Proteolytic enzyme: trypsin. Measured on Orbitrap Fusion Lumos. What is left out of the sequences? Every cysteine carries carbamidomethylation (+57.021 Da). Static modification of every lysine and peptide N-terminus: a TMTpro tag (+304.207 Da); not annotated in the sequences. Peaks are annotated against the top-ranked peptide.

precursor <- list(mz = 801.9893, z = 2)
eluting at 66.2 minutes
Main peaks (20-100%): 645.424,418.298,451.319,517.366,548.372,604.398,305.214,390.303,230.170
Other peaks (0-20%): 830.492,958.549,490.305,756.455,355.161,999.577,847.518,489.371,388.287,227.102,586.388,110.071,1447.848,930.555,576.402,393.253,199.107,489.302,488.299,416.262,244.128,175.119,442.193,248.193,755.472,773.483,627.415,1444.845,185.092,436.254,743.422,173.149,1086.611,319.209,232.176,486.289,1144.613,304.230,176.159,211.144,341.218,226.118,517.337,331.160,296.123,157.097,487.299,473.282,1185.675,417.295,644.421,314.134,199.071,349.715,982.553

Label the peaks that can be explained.
m/z 451.32: y_1
m/z 548.37: y_2
m/z 645.42: y_3
m/z 773.48: y_4
m/z 999.58: y_6
m/z 1086.61: y_7
m/z 1185.68: y_8
m/z 418.30: b_1
m/z 517.37: b_2
m/z 604.40: b_3
m/z 830.49: b_5
m/z 958.55: b_6
m/z 627.42: y_3-H2O
m/z 755.47: y_4-H2O
m/z 756.46: y_4-NH3
m/z 982.55: y_6-NH3
m/z 586.39: b_3-H2O
m/z 390.30: a_1
m/z 489.37: a_2
m/z 576.40: a_3
m/z 930.56: a_6
m/z 157.10: internal-SP-CO
m/z 185.09: internal-SP
m/z 199.11: internal-PE-CO
m/z 226.12: internal-QP
m/z 227.10: internal-PE
m/z 296.12: internal-SPE-H2O
m/z 314.13: internal-SPE
m/z 355.16: internal-PEQ
m/z 442.19: internal-SPEQ
m/z 305.21: intact tag

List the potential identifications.
LVSPEQPPK [very high]

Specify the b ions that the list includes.
b1, b2, b3, b5 and b6.

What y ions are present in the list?
y1, y2, y3, y4, y6, y7 and y8.

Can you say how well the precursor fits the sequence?
The theoretical m/z is 801.9892, which gives an error of +0.2 ppm.